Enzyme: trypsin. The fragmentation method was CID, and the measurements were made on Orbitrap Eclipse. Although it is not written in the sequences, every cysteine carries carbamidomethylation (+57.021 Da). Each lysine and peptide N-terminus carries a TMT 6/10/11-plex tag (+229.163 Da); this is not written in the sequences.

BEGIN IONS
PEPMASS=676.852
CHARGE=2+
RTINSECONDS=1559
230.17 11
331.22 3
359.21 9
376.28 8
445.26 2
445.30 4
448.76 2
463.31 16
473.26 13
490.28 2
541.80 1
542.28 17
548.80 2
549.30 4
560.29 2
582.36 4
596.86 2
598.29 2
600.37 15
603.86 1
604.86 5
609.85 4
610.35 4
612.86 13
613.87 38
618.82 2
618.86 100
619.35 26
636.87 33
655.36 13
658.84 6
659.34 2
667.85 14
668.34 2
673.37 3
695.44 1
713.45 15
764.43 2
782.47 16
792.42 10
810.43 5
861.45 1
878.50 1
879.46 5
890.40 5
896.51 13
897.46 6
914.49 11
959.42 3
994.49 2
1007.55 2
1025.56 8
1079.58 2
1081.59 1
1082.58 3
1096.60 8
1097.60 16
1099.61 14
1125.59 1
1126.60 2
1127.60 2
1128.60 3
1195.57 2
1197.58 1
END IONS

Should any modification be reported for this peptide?
Yes, the peptide has phosphorylation on S3.

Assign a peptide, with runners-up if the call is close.
ENS[+79.9663]LHSK [0.99]

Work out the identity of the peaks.
230.17: tag ion, 331.22: a1, 359.21: b1, 376.28: y1, 445.26: a2, 445.30: y2-18, 448.76: y6-98^2, 463.31: y2, 473.26: b2, 542.28: b3-98, 582.36: y3-18, 600.37: y3, 655.36: b4-98, 667.85: precursor-18^2, 668.34: precursor-17^2, 695.44: y4-18, 713.45: y4, 782.47: y5-98, 792.42: b5-98, 879.46: b6-98, 890.40: b5, 896.51: y6-98, 959.42: b6-18, 994.49: y6

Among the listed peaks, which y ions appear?
y1, y2, y3, y4 and y6.

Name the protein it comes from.
Autophagy-related protein 23, putative (PF3D7_1126700, Q8II97), residues 690 to 696.